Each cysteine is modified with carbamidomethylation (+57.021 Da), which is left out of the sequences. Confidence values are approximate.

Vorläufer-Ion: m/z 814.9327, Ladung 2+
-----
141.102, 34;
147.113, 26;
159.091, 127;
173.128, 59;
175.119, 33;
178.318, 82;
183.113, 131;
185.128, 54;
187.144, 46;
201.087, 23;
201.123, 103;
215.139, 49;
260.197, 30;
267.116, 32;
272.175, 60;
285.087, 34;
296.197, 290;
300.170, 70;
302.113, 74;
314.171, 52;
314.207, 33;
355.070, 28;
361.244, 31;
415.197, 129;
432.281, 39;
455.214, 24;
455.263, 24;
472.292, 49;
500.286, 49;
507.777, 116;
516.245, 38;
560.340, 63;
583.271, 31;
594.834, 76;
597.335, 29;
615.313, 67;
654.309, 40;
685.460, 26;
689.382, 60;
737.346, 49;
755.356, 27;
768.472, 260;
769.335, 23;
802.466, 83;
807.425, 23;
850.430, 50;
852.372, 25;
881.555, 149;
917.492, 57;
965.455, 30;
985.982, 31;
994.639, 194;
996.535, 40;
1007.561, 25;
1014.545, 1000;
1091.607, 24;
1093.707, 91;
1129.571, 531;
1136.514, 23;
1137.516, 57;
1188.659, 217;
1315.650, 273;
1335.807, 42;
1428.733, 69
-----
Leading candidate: VTLWDPDLEQATIK 0.99
Modified residues: none; Elemental formula: C74H117N17O24; Monoisotopic mass: 1627.8457 Da; Precursor error: +3.1 ppm; Explained intensity: 68%; Bonds covered: 12 of 13; Precursor neutral mass: 1627.851 Da
Peak assignments:
  147.113 y1
  159.091 imm. W
  173.128 a2
  183.113 b2-H2O
  187.144 int. TL-CO
  201.123 b2
  215.139 int. TL
  260.197 y2
  272.175 int. LW-CO
  296.197 b3-H2O
  300.170 int. LW
  302.113 int. WD
  314.207 b3
  361.244 y3
  415.197 int. LWD
  432.281 y4
  455.214 int. PDLE
  472.292 a4
  500.286 b4
  507.777 y9(2+)
  516.245 int. TLWD
  560.340 y5
  583.271 int. PDLEQ
  615.313 b5
  654.309 int. PDLEQA
  689.382 y6
  802.466 y7
  917.492 y8
  996.535 y9-H2O
  1014.545 y9
  1129.571 y10
  1315.650 y11
  1428.733 y12

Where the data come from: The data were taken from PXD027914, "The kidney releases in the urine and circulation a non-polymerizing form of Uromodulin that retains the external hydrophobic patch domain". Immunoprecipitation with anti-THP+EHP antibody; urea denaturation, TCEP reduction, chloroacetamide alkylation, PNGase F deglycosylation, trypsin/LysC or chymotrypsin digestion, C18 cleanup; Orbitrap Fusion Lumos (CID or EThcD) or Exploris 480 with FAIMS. The sample: organism: Homo sapiens; method: Orbitrap Fusion Lumos, trypsin digest, EThcD. Enzymatic digestion was performed using trypsin. Ions fragmented via HCD.